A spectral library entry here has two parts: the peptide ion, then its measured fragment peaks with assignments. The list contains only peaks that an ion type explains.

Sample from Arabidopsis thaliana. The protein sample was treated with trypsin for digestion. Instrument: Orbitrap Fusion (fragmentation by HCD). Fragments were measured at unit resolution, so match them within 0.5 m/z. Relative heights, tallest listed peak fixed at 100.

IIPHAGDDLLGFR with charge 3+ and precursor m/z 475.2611
226.97 <12%> [b(2)+]
322.07 <8%> [y(2)+]
379.20 <53%> [y(3)+]
410.43 <12%> [b(8)++]
418.16 <6%> [y(7)++]
467.16 <13%> [b(9)++]
492.37 <47%> [y(4)+]
550.82 <49%> [y(10)++]
599.15 <49%> [y(11)++]
605.30 <12%> [y(5)+]
819.40 <33%> [b(8)+]
820.43 <16%> [b(8)+ 13C]
892.35 <17%> [y(8)+]
932.34 <13%> [b(9)+]
963.46 <100%> [y(9)+]
964.49 <54%> [y(9)+ 13C]
1100.49 <12%> [y(10)+]
Conf.: 99%

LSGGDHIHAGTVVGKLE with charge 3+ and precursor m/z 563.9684
200.99 <26%> [b(2)+]
240.17 <8%> [b(3)-H2O+]
261.15 <20%> [y(2)+]
389.32 <7%> [y(3)+]
444.92 <8%> [b(9)++]
446.23 <26%> [y(4)+]
447.29 <7%> [y(4)+ 13C]
523.76 <20%> [b(11)++]
545.44 <33%> [y(5)+]
546.42 <6%> [y(5)+ 13C]
558.07 <16%> [precursor-H2O+++]
567.23 <24%> [b(6)+]
630.78 <14%> [y(12)++]
644.38 <16%> [y(6)+]
651.59 <9%> [b(14)++]
715.34 <23%> [b(15)++]
745.56 <64%> [y(15)++ or y(7)+]
789.17 <100%> [y(16)++]
802.35 <10%> [y(8)+]
817.46 <6%> [b(8)+]
873.44 <6%> [y(9)+]
888.32 <6%> [b(9)+]
1010.59 <14%> [y(10)+]
1011.55 <8%> [y(10)+ 13C]
1046.40 <6%> [b(11)+]
Conf.: 99%

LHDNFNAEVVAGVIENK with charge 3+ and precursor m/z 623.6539
251.11 <50%> [b(2)+]
261.16 <30%> [y(2)+]
371.24 <21%> [b(6)++]
390.19 <11%> [y(3)+]
480.28 <12%> [b(4)+]
503.34 <26%> [y(4)+]
504.22 <12%> [y(4)+ 13C]
605.96 <27%> [b(11)++]
627.37 <27%> [b(5)+]
659.42 <64%> [y(6)+]
660.37 <22%> [y(6)+ 13C]
730.43 <100%> [y(7)+]
731.48 <36%> [y(7)+ 13C]
741.28 <18%> [b(6)+]
812.43 <26%> [b(7)+]
813.34 <16%> [b(7)+ 13C]
829.53 <27%> [y(8)+]
928.52 <11%> [y(9)+]
941.41 <74%> [b(8)+]
942.47 <37%> [b(8)+ 13C]
1040.52 <36%> [b(9)+]
Conf.: 99%